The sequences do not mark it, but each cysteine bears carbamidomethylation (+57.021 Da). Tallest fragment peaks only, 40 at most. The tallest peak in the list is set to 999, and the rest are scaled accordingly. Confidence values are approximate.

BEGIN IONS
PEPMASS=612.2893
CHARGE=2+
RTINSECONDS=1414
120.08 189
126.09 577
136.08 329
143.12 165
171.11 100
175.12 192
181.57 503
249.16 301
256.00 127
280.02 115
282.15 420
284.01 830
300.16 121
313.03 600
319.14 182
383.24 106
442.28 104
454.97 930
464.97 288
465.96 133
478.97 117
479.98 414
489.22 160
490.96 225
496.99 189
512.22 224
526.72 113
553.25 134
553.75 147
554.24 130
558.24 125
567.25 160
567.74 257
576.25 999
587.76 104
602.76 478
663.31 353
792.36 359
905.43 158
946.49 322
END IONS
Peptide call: FGNLEGNTSER - fairly high, 90%
Modified residues: none | Mass error: +5.1 ppm | Share of listed intensity explained: 12% | Backbone bonds with an ion: 4 of 10 | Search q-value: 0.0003 | Species: Saccharomyces cerevisiae | Precursor neutral mass: 1222.564 Da
Labelled peaks: 120.08 immonium F; 175.12 y1+; 319.14 b3+; 663.31 y6+; 792.36 y7+; 905.43 y8+

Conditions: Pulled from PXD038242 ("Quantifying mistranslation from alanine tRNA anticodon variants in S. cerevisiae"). Source species: Saccharomyces cerevisiae. The proteins were cleaved with trypsin. Instrument and fragmentation method: Orbitrap Eclipse, HCD.